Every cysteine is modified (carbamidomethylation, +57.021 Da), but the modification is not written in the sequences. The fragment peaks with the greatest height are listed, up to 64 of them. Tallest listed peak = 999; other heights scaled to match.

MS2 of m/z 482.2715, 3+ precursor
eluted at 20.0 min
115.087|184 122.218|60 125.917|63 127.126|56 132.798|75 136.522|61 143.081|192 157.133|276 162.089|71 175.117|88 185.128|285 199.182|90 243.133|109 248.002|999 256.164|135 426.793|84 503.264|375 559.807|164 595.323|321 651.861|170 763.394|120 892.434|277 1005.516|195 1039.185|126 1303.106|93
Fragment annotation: 115.087 [a(2)], 143.081 [b(2)], 157.133 [internal-AI-28], 175.117 [y(1)], 185.128 [internal-AI], 243.133 [internal-LE], 256.164 [b(3)], 503.264 [y(8)^2+], 559.807 [y(9)^2+], 595.323 [y(10)^2+], 651.861 [y(11)^2+], 763.394 [y(6)], 892.434 [y(7)], 1005.516 [y(8)]
Peptide: AAIAILEETTKER (prob. 99%)
Calculated monoisotopic mass: 1443.7933 Da
Precursor error: -0.4 ppm
Explained intensity: 62%
From protein: Nuclear pore complex protein Nup153 (ranbp2.L, A0A8J1MB46)
Location: 2331-2343

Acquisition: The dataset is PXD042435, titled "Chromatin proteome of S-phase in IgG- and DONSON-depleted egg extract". The sample analysed here came from Xenopus laevis. Sample details: material: egg extract replicating chromatin; fraction: band 02. Cleaved with trypsin. Analysis was carried out on Orbitrap Fusion Lumos.